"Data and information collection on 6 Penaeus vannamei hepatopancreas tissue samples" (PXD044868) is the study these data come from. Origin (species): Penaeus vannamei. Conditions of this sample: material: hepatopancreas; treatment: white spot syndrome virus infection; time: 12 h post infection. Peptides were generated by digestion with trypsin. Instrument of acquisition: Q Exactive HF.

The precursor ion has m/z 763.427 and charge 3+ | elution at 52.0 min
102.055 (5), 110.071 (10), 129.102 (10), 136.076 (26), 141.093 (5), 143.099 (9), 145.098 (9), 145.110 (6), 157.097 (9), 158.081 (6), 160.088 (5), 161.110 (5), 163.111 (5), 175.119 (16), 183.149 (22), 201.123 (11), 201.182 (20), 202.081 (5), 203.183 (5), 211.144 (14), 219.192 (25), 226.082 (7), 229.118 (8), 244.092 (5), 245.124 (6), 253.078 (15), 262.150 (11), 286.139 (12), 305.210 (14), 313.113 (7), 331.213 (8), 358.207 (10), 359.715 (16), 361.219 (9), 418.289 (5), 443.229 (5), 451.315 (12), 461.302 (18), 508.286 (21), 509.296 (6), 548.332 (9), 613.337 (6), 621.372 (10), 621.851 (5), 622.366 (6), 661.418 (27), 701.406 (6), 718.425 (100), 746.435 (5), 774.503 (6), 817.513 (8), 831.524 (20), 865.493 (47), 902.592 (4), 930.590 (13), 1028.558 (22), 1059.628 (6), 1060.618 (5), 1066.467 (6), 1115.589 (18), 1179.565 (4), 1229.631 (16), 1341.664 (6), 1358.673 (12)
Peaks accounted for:
y1 +R 175.119
y2 +S 262.150
y3 +V 361.219
y4 +F 508.286
y5 +I 621.372
y6 +P 718.425
y6^2 359.715
y7 +F 865.493
y8 +Y 1028.558
y9 +S 1115.589
y10 +N 1229.631
y11 +E 1358.673
b3 +IK[iTRAQ8plex]D 661.418
b3^2 331.213
b4 +L 774.503
b5 +G 831.524
b6 +V 930.590
b7 +E 1059.628
y2-NH3 245.124
b9-H2O^2 621.851
a6 902.592
internal-GV-CO 129.102
internal-GV 157.097
internal-PI-CO 183.149
internal-DL-CO 201.123
internal-NS 202.081
internal-PI 211.144
internal-EN-H2O 226.082
internal-DL 229.118
internal-EN 244.092
internal-DLG 286.139
internal-K[iTRAQ8plex]D 548.332
Imm-E 102.055
Imm-Y 136.076
intact tag 305.210
What it could be: {"IK[iTRAQ8plex]DLGVENSYFPIFVSR": "confident"}
Modified residues: an iTRAQ 8-plex tag on K2
Formula: C100[13C]7H166N25[15N]O29
Calculated mass: 2287.2519 Da
Matched intensity: 70%
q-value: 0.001
Source protein: Putative glutamyl-tRNA synthetase, cytoplasmic (C7M84_020511, A0A3R7P5C3)
Protein positions: 1150-1166
Observed mass: 2287.259 Da
Stretches of unproven order: I1-D3